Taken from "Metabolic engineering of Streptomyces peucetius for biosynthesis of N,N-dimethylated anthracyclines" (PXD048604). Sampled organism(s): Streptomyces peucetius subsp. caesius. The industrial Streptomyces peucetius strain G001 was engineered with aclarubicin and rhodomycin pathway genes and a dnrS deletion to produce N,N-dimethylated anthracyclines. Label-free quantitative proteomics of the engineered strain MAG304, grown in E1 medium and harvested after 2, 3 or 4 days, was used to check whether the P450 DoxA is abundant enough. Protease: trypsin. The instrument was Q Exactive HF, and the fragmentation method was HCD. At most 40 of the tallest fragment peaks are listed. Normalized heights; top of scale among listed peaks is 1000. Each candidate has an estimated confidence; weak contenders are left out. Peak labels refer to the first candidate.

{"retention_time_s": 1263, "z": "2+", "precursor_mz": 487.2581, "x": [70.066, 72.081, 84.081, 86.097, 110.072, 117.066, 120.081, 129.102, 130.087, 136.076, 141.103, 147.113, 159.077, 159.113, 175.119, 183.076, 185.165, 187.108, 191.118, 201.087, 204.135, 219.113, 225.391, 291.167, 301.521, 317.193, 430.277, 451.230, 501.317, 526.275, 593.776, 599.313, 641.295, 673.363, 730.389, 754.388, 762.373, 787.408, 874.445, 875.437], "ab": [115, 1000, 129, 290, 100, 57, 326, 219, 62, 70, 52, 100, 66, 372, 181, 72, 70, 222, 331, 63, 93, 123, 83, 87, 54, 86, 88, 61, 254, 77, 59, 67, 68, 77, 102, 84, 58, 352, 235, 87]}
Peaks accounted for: y(1) 175.119; y(3) 317.193; y(4) 430.277; y(5) 501.317; y(7) 673.363; y(8) 730.389; y(9) 787.408; y(10) 874.445; b(2) 187.108; y(6)-NH3 599.313; a(2) 159.113; imm. V 72.081; imm. L/I 86.097
Proposed peptide: VSGGGDALAAR (high)
Modified residues: none; Monoisotopic mass: 972.4989 Da; Precursor mass error: +2.9 ppm; Explained intensity: 55%; Cleavages seen: 8 of 10; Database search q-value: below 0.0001; Precursor neutral mass: 972.502 Da; Stretches of unproven order: G5-D6